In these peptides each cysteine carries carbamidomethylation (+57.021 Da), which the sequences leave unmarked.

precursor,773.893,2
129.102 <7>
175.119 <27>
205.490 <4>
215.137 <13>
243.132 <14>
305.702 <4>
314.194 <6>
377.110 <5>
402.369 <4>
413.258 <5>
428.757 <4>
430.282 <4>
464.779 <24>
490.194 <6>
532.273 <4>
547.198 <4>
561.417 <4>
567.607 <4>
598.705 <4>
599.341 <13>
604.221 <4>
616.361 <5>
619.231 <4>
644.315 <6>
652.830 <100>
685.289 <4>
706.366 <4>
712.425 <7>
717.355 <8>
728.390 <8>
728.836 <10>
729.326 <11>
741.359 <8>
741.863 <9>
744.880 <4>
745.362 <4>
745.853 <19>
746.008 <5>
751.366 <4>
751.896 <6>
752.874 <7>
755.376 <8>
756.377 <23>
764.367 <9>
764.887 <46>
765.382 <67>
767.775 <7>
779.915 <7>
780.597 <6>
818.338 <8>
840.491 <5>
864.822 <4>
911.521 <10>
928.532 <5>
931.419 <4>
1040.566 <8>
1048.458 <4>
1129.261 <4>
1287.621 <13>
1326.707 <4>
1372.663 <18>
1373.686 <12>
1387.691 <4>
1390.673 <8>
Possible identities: {"LESCEAQLWVRR": 0.99}
Mods: only the fixed ones
Theoretical neutral mass: 1545.7722 Da
Intensity explained: 63%
Bonds covered: 8 of 11
Order taken from the database: S3-C4, A6-Q7, V10-R11
Identified fragments: 175.12 = y(1), 430.28 = y(3), 616.36 = y(4), 928.53 = y(7), 464.78 = y(7)(2+), 652.83 = y(10)(2+), 717.36 = y(11)(2+), 243.13 = b(2), 490.19 = b(4), 619.23 = b(5), 818.34 = b(7), 931.42 = b(8), 1372.66 = b(11), 314.19 = y(2)-NH3, 413.26 = y(3)-NH3, 599.34 = y(4)-NH3, 712.43 = y(5)-NH3, 840.49 = y(6)-NH3, 911.52 = y(7)-NH3, 1040.57 = y(8)-NH3, 1287.62 = y(10)-NH3, 644.32 = y(10)-NH3(2+), 215.14 = a(2), 764.89 = prec-H2O(2+), 765.38 = prec-NH3(2+), 377.11 = int. ESC

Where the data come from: Fragmentation method: HCD. The sample consists of synthetic peptides.